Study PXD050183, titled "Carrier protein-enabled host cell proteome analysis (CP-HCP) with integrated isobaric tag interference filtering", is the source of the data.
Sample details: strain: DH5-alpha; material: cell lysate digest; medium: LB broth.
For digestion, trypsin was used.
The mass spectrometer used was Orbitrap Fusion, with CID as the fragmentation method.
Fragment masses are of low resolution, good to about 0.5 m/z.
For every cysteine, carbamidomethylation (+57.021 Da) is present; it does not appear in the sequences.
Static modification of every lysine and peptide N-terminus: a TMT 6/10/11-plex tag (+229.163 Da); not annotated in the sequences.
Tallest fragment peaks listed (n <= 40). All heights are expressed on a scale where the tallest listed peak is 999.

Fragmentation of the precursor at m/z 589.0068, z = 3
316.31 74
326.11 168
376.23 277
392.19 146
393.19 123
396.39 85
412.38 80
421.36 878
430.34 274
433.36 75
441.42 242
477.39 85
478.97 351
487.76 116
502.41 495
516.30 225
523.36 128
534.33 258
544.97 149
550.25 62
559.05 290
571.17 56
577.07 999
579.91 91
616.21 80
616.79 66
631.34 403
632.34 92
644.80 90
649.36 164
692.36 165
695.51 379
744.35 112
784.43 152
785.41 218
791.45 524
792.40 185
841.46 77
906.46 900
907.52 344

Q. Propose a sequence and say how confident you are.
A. YWLVDPLDGTK 0.99

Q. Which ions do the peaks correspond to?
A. 906.46 [b5]; 421.36 [y6-H2O 2+]; 791.45 [b4]; 502.41 [b6 2+]; 631.34 [y4-H2O]; 695.51 [b10 2+]; 907.52 [b5 M+1]; 559.05 [b7 2+]; 376.23 [y1]; 430.34 [y6 2+]; 534.33 [y3]; 516.30 [y3-H2O]; 792.40 [b4 M+1]; 692.36 [b3]; 649.36 [y4]; 487.76 [y7 2+]; 644.80 [b9 2+]; 477.39 [y2]; 616.21 [b8 2+]; 841.46 [y6-H2O]

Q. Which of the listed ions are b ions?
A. b3, b4, b5, b6, b7, b8, b9 and b10.